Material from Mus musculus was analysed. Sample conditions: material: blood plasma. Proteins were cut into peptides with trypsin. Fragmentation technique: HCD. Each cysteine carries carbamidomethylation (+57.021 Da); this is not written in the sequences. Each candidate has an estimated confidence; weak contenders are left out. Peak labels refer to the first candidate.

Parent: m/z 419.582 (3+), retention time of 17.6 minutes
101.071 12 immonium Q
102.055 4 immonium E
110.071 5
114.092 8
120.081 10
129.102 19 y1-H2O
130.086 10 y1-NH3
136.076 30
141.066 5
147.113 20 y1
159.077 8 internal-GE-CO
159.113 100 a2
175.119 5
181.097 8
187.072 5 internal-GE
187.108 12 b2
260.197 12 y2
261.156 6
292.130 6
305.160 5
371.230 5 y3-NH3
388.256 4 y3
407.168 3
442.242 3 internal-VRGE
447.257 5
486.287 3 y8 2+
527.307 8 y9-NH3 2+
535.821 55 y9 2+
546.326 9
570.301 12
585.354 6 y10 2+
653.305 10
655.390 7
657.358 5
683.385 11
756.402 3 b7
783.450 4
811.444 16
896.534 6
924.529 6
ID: SVVRGEQIQLK
Probability: 99%
Mods: none | Share of listed intensity explained: 61% | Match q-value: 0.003 | From protein: Complement C5 (C5, P06684) | Termini: one end was not made by the enzyme